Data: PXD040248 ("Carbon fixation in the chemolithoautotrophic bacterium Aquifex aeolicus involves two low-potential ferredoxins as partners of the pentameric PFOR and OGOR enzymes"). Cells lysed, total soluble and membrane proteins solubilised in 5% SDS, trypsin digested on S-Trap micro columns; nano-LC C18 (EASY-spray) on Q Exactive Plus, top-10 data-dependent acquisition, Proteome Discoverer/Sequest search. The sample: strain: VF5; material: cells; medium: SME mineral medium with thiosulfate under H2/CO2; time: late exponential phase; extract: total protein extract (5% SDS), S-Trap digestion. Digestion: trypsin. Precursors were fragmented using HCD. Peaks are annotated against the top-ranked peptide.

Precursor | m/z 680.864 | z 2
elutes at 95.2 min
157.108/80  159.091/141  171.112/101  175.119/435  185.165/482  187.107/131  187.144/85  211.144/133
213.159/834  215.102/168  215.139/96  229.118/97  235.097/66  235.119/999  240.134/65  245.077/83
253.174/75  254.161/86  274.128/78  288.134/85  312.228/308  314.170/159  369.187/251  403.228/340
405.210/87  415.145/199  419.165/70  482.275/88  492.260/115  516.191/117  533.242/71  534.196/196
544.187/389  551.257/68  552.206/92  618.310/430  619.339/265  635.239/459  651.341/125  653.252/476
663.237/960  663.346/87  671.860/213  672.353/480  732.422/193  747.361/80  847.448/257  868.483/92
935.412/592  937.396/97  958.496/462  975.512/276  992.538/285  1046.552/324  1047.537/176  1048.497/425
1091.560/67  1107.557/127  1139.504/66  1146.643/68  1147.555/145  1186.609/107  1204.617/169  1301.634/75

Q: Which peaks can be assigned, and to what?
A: 175.119 (y1); 403.228 (y3); 992.538 (y8); 1107.557 (y9); 1204.617 (y10); 254.161 (b2); 369.187 (b3); 482.275 (b4); 958.496 (b8); 1186.609 (b10); 157.108 (y1-H2O); 975.512 (y8-NH3); 671.860 (precursor-H2O++); 672.353 (precursor-NH3++)

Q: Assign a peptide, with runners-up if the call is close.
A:
1) RPDLIFTDVER - very strong

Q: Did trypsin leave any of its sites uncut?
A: No missed sites.

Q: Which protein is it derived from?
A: Glycogen phosphorylase (glgP, O66932), residues 491 to 501.

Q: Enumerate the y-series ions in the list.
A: y1, y3, y8, y9 and y10.

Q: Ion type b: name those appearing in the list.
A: b2, b3, b4, b8 and b10.